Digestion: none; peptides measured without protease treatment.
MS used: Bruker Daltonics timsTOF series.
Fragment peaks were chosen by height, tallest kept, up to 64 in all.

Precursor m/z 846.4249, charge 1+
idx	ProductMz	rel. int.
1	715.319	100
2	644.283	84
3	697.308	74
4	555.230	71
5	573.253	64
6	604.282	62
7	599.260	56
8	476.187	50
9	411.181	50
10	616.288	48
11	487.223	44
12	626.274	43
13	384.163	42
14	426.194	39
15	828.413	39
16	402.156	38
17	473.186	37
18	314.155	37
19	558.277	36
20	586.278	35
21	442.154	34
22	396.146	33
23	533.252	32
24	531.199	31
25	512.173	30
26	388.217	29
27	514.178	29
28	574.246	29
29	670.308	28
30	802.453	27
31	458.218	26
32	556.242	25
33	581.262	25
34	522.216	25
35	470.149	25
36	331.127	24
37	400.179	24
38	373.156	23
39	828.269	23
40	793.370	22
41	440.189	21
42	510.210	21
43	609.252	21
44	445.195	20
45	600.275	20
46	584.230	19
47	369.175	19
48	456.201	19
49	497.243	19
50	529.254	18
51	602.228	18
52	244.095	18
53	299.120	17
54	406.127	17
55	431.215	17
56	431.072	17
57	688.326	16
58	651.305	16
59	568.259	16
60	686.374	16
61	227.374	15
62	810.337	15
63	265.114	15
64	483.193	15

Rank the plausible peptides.
LEASGDAAL
Estimated confidence: fairly confident
Other possibilities: none in contention

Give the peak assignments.
- int(GDA), 244.10
- int(ASGD), 331.13
- b5, 458.22
- y6, 533.25
- b6-18, 555.23
- b6-18 M+1, 556.24
- b6, 573.25
- y7-18, 586.28
- y7, 604.28
- a7, 616.29
- b7-18, 626.27
- b7, 644.28
- b8-18, 697.31
- b8, 715.32
- prec-18, 828.41

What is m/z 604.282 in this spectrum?
The identity of the m/z 604.282 peak is y7: the last 7 residues (ASGDAAL), charge 1+.